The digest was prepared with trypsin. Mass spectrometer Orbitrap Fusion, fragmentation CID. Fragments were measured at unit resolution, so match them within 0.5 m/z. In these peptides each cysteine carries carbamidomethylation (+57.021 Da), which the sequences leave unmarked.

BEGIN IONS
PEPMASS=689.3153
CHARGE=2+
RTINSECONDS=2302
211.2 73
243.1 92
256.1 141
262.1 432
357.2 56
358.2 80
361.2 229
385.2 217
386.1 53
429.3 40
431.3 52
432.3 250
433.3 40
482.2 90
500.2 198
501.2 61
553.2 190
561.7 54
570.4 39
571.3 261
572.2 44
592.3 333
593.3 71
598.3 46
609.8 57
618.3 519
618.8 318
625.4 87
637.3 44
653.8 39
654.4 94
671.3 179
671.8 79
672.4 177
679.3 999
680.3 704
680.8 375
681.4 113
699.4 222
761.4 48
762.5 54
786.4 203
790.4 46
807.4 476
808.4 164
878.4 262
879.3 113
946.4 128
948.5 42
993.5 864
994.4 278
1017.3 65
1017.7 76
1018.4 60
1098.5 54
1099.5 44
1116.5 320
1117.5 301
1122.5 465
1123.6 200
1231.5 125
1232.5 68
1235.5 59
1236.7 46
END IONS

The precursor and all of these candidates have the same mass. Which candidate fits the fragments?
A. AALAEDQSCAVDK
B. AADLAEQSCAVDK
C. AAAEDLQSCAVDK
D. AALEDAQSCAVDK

Choose D, AALEDAQSCAVDK.

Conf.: 99%
Annotated peaks: 256.1 [b3]; 262.1 [y2]; 357.2 [a4]; 361.2 [y3]; 385.2 [b4]; 386.1 [b4 M+1]; 432.3 [y4]; 433.3 [y4 M+1]; 482.2 [b5-H2O]; 500.2 [b5]; 501.2 [b5 M+1]; 561.7 [y10++]; 571.3 [b6]; 572.2 [b6 M+1]; 592.3 [y5]; 593.3 [y5 M+1]; 618.3 [y11++]; 653.8 [y12++]; 671.3 [a7]; 679.3 [y6]; 699.4 [b7]; 786.4 [b8]; 790.4 [y7-NH3]; 807.4 [y7]; 808.4 [y7 M+1]; 878.4 [y8]; 879.3 [y8 M+1]; 946.4 [b9]; 993.5 [y9]; 994.4 [y9 M+1]; 1017.3 [b10]; 1098.5 [b11-H2O]; 1116.5 [b11]; 1122.5 [y10]; 1123.6 [y10 M+1]; 1231.5 [b12]; 1232.5 [b12 M+1]; 1235.5 [y11]